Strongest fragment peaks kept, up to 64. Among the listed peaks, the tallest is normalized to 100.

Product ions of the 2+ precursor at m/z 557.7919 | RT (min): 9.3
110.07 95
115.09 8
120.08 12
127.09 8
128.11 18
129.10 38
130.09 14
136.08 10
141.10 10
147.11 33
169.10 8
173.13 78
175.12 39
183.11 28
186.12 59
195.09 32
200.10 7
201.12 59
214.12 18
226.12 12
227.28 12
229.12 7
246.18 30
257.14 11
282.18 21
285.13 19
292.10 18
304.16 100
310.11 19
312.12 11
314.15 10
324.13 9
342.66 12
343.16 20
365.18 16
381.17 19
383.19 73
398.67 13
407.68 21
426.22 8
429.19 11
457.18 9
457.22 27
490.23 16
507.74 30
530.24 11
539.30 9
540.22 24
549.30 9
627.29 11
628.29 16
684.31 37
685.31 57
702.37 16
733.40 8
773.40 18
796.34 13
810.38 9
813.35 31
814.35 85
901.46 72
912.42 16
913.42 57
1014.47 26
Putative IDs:
1) NVGAAYIHNR - 0.85
2) something unlisted - 0.15
Calculated monoisotopic mass: 1113.5679 Da; Precursor error: +1.2 ppm; Share of listed intensity explained: 21%; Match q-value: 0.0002; Order not shown by the fragments: N1-V2, G3-A4, H8-N9
Peaks accounted for: 110.07: imm. H | 136.08: imm. Y | 175.12: y1+ | 186.12: a2+ | 200.10: internal GAA | 214.12: b2+ | 426.22: y3+ | 539.30: y4+ | 702.37: y5+ | 773.40: y6+ | 901.46: y8+

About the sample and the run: The digestion used trypsin. For these spectra the fragmentation method was HCD.